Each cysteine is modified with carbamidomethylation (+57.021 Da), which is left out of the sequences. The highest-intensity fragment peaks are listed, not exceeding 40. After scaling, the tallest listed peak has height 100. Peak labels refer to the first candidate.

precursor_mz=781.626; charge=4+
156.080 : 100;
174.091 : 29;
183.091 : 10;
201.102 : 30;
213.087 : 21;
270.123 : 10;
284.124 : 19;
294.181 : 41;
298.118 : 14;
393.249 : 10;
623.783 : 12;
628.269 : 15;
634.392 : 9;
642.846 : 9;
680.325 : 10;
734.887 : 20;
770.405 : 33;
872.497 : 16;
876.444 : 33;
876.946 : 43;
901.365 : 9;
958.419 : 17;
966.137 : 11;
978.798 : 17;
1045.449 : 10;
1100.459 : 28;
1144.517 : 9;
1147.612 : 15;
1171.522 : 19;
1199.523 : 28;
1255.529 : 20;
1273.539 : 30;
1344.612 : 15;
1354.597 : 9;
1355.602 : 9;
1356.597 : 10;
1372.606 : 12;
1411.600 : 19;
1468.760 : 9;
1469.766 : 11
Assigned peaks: 876.946: y_16++ isotope; 294.181: y_2+; 876.444: y_16++; 770.405: y_14++; 201.102: a_1+; 1273.539: b_12+; 213.087: int(PD); 1255.529: b_12-H2O+; 734.887: y_13++; 284.124: int(PDA); 872.497: y_8+; 628.269: b_12-H2O++; 1344.612: a_13+; 1147.612: y_10+; 298.118: b_2-H2O+; 1372.606: b_13+; 1469.766: y_13+ isotope; 393.249: y_3+; 1356.597: b_13-H2O+ 2nd isotope; 1355.602: b_13-H2O+ isotope; 1354.597: b_13-H2O+; 1468.760: y_13+; 634.392: y_6+; 642.846: y_11++
Match: [Acetyl]-WSVSGDREDAAGVPDAPSHFQHTAGLVFK
Estimated confidence: 40%
Precursor neutral mass: 3122.475 Da

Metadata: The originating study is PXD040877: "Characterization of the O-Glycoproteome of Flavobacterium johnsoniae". Organism: Flavobacterium johnsoniae UW101. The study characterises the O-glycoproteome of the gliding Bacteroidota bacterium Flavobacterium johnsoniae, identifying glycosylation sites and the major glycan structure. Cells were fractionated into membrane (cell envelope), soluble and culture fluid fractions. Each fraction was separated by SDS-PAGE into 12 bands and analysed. The sample: strain: UW101; extract: SDS-PAGE gel bands, trypsin digest. The digestion used trypsin. For these measurements the instrument was Orbitrap Fusion Lumos.